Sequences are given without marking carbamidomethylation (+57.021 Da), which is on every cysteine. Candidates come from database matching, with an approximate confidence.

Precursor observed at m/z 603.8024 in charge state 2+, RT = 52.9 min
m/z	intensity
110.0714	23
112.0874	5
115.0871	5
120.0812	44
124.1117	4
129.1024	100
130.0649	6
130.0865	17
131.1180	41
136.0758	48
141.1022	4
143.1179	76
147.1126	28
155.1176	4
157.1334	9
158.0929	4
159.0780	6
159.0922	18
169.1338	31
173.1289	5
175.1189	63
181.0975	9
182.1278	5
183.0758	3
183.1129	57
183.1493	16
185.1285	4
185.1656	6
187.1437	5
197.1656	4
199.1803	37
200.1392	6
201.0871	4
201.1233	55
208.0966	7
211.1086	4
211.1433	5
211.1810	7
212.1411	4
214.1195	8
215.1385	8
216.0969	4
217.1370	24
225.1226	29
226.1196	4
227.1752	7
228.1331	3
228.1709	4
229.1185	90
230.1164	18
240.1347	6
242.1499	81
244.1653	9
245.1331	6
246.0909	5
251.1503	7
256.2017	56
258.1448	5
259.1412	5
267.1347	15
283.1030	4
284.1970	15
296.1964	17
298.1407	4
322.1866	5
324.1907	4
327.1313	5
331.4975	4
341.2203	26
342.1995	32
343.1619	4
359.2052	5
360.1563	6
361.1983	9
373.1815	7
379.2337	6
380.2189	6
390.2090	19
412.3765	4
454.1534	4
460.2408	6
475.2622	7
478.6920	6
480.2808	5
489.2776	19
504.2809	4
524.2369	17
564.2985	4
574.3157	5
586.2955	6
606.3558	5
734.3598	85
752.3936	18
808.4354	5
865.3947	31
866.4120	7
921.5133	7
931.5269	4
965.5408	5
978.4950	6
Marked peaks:
ion	m/z
y1	175.1189
y3	390.2090
y4	489.2776
y6	734.3598
y7	865.3947
y8	978.4950
b2	229.1185
b3	342.1995
y1-17	158.0929
y2-17	259.1412
y3-17	373.1815
y5-17	586.2955
b2-18	211.1086
b3-18	324.1907
a2	201.1233
int. DLM	360.1563
immonium R-17	112.0874
Plausible peptides:
  LDLMMNVNTR 99%
Calculated monoisotopic mass: 1205.5897 Da
Mass error: +0.5 ppm
Bonds covered: 6 of 9
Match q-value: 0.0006
Organism: Homo sapiens
Observed mass: 1205.590 Da

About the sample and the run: This sample is of Homo sapiens origin. The peptides result from digestion with trypsin. How were the spectra acquired? On Q Exactive, using HCD.